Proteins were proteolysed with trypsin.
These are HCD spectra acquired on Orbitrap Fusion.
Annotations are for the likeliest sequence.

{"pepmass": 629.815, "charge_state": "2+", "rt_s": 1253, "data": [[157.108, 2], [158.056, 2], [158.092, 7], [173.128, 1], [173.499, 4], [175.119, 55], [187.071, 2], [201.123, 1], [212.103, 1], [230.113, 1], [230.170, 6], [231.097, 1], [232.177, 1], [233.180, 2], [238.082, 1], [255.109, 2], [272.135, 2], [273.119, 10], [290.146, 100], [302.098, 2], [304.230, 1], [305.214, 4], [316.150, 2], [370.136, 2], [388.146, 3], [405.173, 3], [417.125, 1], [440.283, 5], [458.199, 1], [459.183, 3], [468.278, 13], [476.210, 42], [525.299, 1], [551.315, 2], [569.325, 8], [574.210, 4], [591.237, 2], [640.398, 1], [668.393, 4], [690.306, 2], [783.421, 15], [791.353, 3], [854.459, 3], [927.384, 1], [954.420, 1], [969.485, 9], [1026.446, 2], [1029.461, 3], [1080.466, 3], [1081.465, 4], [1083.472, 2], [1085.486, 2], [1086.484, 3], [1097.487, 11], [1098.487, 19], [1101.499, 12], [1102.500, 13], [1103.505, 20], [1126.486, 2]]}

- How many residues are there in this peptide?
  The peptide is 8 residues long.

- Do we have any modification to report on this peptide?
  Yes. Modification(s): a TMTpro tag on the N-terminus.

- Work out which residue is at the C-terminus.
  R, that is, arginine.

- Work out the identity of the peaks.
  175.119 [y1 +R] | 290.146 [y2 +D] | 405.173 [y3 +D] | 476.210 [y4 +A] | 591.237 [y5 +D] | 690.306 [y6 +V] | 791.353 [y7 +T] | 468.278 [b1 +[TMTpro]-Y] | 569.325 [b2 +T] | 668.393 [b3 +V] | 783.421 [b4 +D] | 854.459 [b5 +A] | 969.485 [b6 +D] | 157.108 [y1-H2O] | 158.092 [y1-NH3] | 272.135 [y2-H2O] | 273.119 [y2-NH3] | 388.146 [y3-NH3] | 458.199 [y4-H2O] | 459.183 [y4-NH3] | 574.210 [y5-NH3] | 551.315 [b2-H2O] | 440.283 [a1] | 640.398 [a3] | 173.128 [internal TV-CO] | 187.071 [internal DA] | 201.123 [internal TV] | 302.098 [internal DAD] | 316.150 [internal TVD] | 417.125 [internal DADD] | 305.214 [whole tag]

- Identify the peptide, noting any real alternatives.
  1) [TMTpro]-YTVDADDR	firm